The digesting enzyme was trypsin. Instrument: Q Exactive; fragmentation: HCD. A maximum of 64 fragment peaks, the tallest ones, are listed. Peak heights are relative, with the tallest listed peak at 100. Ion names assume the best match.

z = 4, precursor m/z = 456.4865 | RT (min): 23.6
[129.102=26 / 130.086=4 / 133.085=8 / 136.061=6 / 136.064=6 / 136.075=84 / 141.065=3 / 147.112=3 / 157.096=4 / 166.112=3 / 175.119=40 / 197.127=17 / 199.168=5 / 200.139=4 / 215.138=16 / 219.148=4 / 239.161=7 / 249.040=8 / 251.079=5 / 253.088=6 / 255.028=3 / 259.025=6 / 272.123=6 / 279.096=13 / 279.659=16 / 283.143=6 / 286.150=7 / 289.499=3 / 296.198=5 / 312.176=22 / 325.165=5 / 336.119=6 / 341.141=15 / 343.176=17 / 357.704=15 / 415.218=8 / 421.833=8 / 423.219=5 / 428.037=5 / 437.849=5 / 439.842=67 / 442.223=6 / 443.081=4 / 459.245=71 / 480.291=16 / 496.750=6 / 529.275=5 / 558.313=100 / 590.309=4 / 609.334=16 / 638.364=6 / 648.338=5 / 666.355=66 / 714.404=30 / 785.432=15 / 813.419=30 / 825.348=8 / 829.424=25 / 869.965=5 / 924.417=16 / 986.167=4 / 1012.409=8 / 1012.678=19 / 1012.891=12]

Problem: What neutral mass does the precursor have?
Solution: Using (m/z − 1.00728) × 4, the mass is 1821.917 Da.

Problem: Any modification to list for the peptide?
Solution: No.

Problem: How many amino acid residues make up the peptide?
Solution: It has 15 residues.

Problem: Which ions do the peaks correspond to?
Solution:
129.10,int(GV-CO)
136.08,imm(Y)
157.10,int(GV)
175.12,y1
215.14,a2
272.12,int(DGV)
279.10,int(YD)
279.66,y4++
286.15,int(RE)
312.18,y2
336.12,int(YDG)
357.70,y6++
415.22,y7++
442.22,y3-NH3
459.25,y3
480.29,b4-H2O
496.75,y8++
558.31,y4
609.33,b5-H2O
666.36,b6-H2O
714.40,y6
813.42,b7-H2O
829.42,y7

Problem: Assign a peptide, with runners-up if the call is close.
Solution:
- ELVREGFYDGVVFHR: 99%

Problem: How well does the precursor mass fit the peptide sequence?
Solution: By calculation the m/z is 456.4863, which means an error of +0.4 ppm.